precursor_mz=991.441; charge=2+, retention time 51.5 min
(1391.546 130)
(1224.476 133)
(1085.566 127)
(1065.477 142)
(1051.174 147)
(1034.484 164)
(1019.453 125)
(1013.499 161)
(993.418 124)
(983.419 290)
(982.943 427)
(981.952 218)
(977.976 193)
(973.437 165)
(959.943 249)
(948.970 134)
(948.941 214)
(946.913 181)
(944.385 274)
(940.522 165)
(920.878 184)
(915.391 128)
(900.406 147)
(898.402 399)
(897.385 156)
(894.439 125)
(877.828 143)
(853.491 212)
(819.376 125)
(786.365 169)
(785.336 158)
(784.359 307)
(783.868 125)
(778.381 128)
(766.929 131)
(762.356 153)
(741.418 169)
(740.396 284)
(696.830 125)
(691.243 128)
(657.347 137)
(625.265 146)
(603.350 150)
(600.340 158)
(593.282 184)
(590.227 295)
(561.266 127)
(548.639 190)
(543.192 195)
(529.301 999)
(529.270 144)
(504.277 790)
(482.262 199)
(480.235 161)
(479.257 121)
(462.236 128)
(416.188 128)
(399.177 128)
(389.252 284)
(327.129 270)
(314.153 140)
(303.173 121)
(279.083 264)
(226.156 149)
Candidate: ADSAAC[+71.0371]C[+71.0371]DYSLHVDITR
Estimated probability: 99%
Mods: propionamide on C6 and propionamide on C7; Explained intensity: 32%; Bonds covered: 10 of 16; Protein: Dihydropyrimidinase-related protein 4 (DPYSL4, O14531); Protein positions: 127-143; Organism: Homo sapiens; Observed mass: 1980.867 Da
Assigned peaks:
mz,ion
389.252,y(3)
504.277,y(4)
603.350,y(5)
740.396,y(6)
853.491,y(7)
940.522,y(8)
696.830,y(11)(2+)
783.868,y(12)(2+)
819.376,y(13)(2+)
898.402,y(15)(2+)
590.227,b(6)
1085.566,y(9)-18
946.913,y(16)-18(2+)
327.129,b(4)-18
1224.476,b(11)-18
982.943,precursor-17(2+)

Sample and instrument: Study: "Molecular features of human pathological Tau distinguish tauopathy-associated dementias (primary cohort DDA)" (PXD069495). Taxon: Homo sapiens. Sample details: material: cerebral cortex; clinical group: Alzheimer disease; extract: sarkosyl-insoluble fraction. Protein cleavage by trypsin. Acquired on timsTOF Pro.